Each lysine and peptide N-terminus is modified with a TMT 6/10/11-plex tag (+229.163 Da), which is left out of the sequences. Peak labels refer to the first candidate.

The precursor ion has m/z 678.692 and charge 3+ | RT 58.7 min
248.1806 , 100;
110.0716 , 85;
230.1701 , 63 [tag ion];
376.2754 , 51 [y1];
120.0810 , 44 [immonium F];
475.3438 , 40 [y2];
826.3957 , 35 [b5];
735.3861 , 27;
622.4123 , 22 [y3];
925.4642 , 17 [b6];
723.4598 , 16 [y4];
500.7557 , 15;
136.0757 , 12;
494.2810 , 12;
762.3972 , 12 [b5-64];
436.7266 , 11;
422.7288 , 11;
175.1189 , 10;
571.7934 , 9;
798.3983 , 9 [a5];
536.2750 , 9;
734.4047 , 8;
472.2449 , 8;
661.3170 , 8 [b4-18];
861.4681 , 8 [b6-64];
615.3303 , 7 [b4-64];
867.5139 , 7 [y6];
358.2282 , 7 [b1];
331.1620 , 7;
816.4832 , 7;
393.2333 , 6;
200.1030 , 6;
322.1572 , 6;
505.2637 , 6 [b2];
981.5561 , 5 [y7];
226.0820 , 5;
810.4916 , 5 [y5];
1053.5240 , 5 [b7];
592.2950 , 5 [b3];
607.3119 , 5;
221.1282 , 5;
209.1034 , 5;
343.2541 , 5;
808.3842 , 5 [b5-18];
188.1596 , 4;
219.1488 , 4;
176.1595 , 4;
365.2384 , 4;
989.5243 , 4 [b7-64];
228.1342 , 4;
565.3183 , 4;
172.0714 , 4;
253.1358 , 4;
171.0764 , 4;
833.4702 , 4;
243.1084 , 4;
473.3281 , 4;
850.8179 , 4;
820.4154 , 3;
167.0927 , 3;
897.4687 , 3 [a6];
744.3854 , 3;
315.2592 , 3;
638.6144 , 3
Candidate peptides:
1) QM(ox)SSFVQNGSTFVK	almost certain, 99%
Modifications: oxidation on M2; Elemental formula: C84[13C]8H146N20[15N]2O27S; Theoretical neutral mass: 2033.0658 Da; Bond coverage: 12 of 13; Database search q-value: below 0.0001; From protein: Glycogen debranching enzyme (AGL, A8BQB4); Location: 1026-1039; Protein's organism: Equus caballus; Order taken from the database: S4-F5

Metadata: The sample was obtained from Equus caballus. The sample: strain: Warmblood; material: gluteus medius muscle; mixed groups: myofibrillar myopathy and control horses in one TMT10 set; extract: RIPA buffer protein extract, tryptic peptides. Proteolysis: trypsin. The instrument was Q Exactive HF.